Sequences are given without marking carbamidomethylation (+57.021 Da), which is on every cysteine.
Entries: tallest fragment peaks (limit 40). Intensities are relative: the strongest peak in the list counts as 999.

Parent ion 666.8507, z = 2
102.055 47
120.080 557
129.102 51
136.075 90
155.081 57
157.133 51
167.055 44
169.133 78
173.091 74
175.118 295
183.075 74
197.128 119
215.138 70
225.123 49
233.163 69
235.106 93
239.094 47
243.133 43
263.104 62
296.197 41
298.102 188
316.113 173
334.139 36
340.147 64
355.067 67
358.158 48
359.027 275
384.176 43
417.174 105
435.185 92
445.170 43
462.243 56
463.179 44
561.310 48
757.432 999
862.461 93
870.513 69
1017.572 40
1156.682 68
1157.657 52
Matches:
* EADFIPVVTWR [near certain]
Modified residues: none | Precursor error: -0.4 ppm | Matched intensity: 67% | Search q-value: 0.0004 | Order not fixed by the main ion series: E1-D3, P6-V7, T9-W10
Assigned peaks: 102.055 a1 | 120.080 immonium F | 169.133 PV-CO internal | 173.091 a2 | 175.118 y1 | 183.075 b2-H2O | 197.128 PV internal | 296.197 PVV internal | 298.102 b3-H2O | 316.113 b3 | 334.139 ADF internal | 435.185 a4 | 445.170 b4-H2O | 462.243 y3 | 463.179 b4 | 561.310 y4 | 757.432 y6 | 870.513 y7 | 1017.572 y8

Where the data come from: The digest was prepared with trypsin. MS2 spectra: HCD, acquired on Q Exactive.